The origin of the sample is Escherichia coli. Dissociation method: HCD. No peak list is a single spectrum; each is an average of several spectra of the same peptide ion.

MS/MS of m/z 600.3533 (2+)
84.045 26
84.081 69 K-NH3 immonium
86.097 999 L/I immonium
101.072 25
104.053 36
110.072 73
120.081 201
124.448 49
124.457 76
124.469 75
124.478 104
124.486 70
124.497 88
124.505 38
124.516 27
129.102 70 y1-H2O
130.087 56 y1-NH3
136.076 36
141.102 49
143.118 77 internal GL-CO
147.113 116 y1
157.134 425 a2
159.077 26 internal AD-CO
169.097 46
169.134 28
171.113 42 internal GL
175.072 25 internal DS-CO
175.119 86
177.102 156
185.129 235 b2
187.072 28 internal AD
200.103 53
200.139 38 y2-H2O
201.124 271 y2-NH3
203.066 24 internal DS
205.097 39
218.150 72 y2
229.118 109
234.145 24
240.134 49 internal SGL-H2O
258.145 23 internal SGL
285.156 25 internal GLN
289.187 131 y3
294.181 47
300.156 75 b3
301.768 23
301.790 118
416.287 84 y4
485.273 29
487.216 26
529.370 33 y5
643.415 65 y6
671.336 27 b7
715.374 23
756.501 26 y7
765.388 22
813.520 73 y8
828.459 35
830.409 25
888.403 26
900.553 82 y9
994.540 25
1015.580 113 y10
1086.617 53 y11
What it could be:
* LADSGLNII(me)AAK - 99%
Elemental formula: C53H94N14O17
Calculated monoisotopic mass: 1198.6921 Da
Explained intensity: 64%
Bonds covered: 11 of 11